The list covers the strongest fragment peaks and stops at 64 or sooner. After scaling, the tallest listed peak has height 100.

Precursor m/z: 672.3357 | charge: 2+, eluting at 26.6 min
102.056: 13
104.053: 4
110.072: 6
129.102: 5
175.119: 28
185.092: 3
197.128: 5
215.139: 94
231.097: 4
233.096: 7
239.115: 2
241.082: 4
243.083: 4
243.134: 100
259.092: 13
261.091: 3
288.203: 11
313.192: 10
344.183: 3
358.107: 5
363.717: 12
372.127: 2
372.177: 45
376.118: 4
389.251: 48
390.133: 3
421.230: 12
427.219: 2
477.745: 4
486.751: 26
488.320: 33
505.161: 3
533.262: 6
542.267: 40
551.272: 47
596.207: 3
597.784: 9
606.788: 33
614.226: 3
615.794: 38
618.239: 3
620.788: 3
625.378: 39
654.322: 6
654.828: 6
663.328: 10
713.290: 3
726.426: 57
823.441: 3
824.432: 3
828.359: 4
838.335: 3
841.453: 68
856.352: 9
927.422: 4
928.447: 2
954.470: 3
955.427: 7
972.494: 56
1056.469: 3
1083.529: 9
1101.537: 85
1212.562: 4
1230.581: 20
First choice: LEEMDTHVTLR
Posterior probability: 99%
PTMs: none
Chemical formula: C56H94N16O20S
Calculated monoisotopic mass: 1342.6551 Da
Error: +1.3 ppm
Backbone bonds with an ion: 10 of 10
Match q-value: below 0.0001
Species: Photorhabdus laumondii
Measured neutral mass: 1342.657 Da
Order not fixed by the main ion series: none
Ions assigned:
y1: 175.119
y2: 288.203
y3: 389.251
y4: 488.320
y5: 625.378
y5++: 313.192
y6: 726.426
y6++: 363.717
y7: 841.453
y7++: 421.230
y8: 972.494
y8++: 486.751
y9: 1101.537
y9++: 551.272
y10: 1230.581
y10++: 615.794
b2: 243.134
b3: 372.177
b5: 618.239
b7: 856.352
b8: 955.427
b9: 1056.469
y7-H2O: 823.441
y7-NH3: 824.432
y8-H2O++: 477.745
y9-H2O: 1083.529
y9-H2O++: 542.267
y10-H2O: 1212.562
y10-H2O++: 606.788
b7-H2O: 838.335
a2: 215.139
a3: 344.183
a7: 828.359
a8: 927.422
parent-H2O++: 663.328
internal EE-CO: 231.097
internal EM-CO: 233.096
internal TH: 239.115
internal EE-H2O: 241.082
internal EM-H2O: 243.083
internal EE: 259.092
internal EM: 261.091
internal EMD-H2O: 358.107
internal EEM-H2O: 372.127
internal EMD: 376.118
internal EEM: 390.133
internal EEMD: 505.161
imm(E): 102.056
imm(M): 104.053
imm(H): 110.072

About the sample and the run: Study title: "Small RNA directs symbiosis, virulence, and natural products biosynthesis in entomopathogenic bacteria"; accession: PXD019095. The origin of the sample is Photorhabdus laumondii. Proteins were digested with trypsin. The peptides were measured on Q Exactive.